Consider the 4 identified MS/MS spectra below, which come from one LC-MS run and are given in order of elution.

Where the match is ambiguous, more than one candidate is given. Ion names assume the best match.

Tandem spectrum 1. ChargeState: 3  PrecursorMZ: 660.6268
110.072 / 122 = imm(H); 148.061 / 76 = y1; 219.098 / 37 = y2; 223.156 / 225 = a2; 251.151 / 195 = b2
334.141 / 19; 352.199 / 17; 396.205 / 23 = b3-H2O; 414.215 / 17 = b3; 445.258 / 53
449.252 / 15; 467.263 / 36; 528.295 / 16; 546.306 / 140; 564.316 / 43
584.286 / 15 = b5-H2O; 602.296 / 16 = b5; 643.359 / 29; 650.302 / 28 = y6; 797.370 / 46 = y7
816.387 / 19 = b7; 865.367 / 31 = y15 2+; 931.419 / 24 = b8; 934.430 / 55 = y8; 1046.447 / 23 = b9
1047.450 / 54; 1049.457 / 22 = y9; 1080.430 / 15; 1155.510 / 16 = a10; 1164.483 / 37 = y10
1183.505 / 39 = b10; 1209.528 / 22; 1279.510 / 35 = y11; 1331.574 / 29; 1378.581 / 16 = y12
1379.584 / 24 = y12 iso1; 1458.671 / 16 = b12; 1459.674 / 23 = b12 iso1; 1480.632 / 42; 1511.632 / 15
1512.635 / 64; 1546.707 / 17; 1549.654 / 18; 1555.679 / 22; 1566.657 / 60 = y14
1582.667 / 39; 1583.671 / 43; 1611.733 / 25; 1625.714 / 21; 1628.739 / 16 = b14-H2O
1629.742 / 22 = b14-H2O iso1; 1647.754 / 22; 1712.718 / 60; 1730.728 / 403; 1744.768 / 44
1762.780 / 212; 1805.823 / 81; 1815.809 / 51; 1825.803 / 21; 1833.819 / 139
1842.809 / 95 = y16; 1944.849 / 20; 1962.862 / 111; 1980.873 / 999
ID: HIYSTVDDDHFKSTDAE
Est. probability: 99%

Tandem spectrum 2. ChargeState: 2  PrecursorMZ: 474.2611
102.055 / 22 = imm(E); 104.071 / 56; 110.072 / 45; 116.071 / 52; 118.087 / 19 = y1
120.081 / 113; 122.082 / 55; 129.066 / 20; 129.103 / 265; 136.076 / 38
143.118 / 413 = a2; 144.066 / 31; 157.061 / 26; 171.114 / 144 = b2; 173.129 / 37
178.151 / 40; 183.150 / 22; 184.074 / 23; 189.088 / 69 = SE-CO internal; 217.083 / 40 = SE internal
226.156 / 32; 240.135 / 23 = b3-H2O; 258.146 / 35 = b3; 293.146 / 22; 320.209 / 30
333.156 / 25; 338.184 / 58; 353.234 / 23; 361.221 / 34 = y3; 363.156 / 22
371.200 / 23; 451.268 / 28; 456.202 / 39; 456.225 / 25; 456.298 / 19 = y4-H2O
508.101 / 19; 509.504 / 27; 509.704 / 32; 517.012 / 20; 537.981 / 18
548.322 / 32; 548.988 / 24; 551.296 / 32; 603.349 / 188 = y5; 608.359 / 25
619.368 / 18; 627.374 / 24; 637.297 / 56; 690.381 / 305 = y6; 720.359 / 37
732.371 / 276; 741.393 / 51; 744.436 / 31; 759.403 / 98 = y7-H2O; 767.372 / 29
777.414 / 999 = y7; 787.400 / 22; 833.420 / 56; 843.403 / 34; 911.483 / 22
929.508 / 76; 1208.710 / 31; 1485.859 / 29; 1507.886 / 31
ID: GLSSELRSV
Est. probability: 95%

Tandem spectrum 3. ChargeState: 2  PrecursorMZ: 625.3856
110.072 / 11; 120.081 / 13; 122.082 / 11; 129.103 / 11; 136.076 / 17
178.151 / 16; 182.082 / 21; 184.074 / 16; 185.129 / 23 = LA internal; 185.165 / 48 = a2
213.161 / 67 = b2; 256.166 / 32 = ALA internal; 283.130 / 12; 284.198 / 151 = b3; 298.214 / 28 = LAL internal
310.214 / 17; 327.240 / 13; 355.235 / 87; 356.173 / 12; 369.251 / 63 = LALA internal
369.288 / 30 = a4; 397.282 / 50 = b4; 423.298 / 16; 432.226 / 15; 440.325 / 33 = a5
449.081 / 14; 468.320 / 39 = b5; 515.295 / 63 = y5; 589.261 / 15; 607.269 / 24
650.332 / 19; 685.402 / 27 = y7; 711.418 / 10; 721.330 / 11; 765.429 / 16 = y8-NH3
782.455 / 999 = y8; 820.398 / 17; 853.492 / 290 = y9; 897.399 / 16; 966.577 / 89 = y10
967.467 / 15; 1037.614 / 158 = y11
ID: VLALAPGLPTARA
Est. probability: 98%

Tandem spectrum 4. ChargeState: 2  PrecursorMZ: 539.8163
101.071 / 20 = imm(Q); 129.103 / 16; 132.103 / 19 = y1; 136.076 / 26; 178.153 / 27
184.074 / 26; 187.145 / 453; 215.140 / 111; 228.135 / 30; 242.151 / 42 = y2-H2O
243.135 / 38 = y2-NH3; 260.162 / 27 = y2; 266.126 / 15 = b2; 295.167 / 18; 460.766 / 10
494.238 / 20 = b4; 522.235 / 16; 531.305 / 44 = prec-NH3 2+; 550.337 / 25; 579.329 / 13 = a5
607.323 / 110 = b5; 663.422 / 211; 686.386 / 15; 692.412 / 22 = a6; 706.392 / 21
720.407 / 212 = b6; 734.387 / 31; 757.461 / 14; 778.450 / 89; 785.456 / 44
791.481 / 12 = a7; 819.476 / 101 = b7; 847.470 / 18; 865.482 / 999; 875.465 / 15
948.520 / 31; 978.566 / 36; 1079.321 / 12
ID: HQIDLIVQL
Est. probability: 98%
Looks chimeric with: TLSDLRVYL, charge 2, m/z 540.31; its peaks: 215.140 b2, 295.167 y2, 550.337 y4, 663.422 y5, 686.386 b6, 778.450 y6, 785.456 b7, 865.482 y7, 948.520 b8, 978.566 y8

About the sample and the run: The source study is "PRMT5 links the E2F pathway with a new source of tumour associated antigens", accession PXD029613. Origin (species): Homo sapiens. Sample conditions: strain: HCT116; material: colon cancer cells. No protease digestion was performed before the peptides were measured. MS used: Orbitrap Fusion Lumos.